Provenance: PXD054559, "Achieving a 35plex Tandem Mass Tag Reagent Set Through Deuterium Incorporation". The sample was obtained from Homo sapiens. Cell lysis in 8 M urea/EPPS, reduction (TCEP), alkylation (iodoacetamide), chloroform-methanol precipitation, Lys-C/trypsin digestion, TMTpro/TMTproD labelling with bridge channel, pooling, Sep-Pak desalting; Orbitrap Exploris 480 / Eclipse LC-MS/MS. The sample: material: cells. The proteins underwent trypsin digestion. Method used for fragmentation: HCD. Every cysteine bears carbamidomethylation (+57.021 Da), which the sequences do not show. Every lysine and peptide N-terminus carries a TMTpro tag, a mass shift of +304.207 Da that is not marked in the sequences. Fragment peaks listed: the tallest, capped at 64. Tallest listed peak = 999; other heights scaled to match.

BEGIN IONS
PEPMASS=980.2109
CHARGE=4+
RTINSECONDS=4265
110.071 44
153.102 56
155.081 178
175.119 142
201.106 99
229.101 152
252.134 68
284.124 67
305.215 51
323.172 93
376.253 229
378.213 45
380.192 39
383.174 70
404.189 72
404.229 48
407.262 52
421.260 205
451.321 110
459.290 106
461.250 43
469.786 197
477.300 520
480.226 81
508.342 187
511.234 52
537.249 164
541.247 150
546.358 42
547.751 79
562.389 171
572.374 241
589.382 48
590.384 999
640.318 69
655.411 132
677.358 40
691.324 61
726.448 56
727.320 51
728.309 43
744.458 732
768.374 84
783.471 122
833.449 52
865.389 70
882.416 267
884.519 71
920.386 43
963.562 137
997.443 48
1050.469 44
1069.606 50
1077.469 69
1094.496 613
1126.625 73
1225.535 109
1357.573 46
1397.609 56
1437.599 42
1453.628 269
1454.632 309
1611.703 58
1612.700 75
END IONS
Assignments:
175.12  y1
404.19  y3
541.25  y4
640.32  y5
768.37  y7
882.42  y8
997.44  y9
1094.50  y10
547.75  y10++
1225.54  y11
1453.63  y13
727.32  y13++
1611.70  y15
376.25  b1
477.30  b2
590.38  b3
744.46  b5
1069.61  b8
1126.63  b9
865.39  y8-NH3
1077.47  y10-NH3
920.39  y17-NH3++
459.29  b2-H2O
572.37  b3-H2O
726.45  b5-H2O
562.39  a3
155.08  int(PG)
201.11  int(PM-CO)
229.10  int(PM)
252.13  int(PGP)
284.12  int(GPE)
323.17  int(PGPA)
383.17  int(GPPM)
480.23  int(PGPPM)
511.23  int(PGPAMG)
537.25  int(PGPPMG)
110.07  immonium H
305.22  whole tag
1454.63  y13 M+1
1612.70  y15 M+1
Likeliest peptide: ATIPGPPMGPGPAMGPEGAANMGTPMMPDNGAVHNDR (fairly confident)
Mods: only the fixed ones; Calculated monoisotopic mass: 3916.8112 Da; Intensity explained: 78%; Bonds covered: 17 of 36; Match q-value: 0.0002; Source protein: Paraspeckle component 1 (PSPC1, Q8WXF1); Position in protein: 430-466; Protein's organism: Homo sapiens